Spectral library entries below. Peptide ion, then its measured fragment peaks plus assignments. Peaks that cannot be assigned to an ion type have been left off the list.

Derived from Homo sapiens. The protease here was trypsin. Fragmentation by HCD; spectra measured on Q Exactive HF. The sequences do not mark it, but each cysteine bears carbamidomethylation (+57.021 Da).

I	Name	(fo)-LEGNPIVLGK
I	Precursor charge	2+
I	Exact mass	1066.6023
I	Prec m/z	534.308
Peak m/z,norm. int.,assignment
114.09,25,a1
129.10,22,y1-H2O
130.09,16,y1-NH3
142.09,11,b1
147.11,21,y1
172.07,10,internal GN
183.15,18,internal PI-CO
186.12,9,y2-H2O
204.13,65,y2
211.14,32,internal PI
243.13,9,a2
253.12,10,b2-H2O
269.12,9,internal GNP
271.13,71,b2
310.14,13,b3-H2O
310.21,43,internal PIV
313.71,14,y6(2+)
317.22,67,y3
328.15,28,b3
382.21,10,internal GNPI
416.29,37,y4
424.18,16,b4-H2O
442.19,14,b4
525.30,10,precursor-H2O(2+)
626.42,100,y6
635.30,7,b6-NH3
740.46,11,y7
797.49,50,y8
END
Conf.: probable

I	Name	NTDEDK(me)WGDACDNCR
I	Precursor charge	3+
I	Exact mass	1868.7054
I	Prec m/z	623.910
Peak m/z,norm. int.,assignment
175.12,83,y1
188.10,80,a2
216.10,42,b2
449.19,72,y3
564.22,65,y4
648.26,35,y10(2+)
705.78,45,y11(2+)
724.24,58,y5
770.30,47,y12(2+)
795.28,74,y6
827.82,100,y13(2+)
967.33,67,y8
1153.42,58,y9
END
Conf.: probable